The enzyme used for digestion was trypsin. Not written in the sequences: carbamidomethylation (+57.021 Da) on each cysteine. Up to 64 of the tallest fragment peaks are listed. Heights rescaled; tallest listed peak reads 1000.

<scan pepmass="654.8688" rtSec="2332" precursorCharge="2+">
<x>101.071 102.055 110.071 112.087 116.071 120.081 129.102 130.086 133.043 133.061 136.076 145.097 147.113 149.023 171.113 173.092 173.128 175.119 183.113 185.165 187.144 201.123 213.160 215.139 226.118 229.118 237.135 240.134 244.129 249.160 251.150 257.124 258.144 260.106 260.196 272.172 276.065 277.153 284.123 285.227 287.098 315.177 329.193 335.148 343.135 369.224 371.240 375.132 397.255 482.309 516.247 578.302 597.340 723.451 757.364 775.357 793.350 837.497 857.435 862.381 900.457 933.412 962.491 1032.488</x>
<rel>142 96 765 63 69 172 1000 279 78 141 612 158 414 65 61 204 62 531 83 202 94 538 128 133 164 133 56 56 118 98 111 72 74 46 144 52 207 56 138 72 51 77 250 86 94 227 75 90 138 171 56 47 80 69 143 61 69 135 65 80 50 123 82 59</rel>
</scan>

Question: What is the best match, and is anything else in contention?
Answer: {"DLDKNVQVHLK": "99%"}

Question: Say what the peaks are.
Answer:
101.071 imm(Q)
110.071 imm(H)
129.102 y1-H2O
130.086 y1-NH3
147.113 y1
201.123 a2
229.118 b2
260.196 y2
397.255 y3
723.451 y6
837.497 y7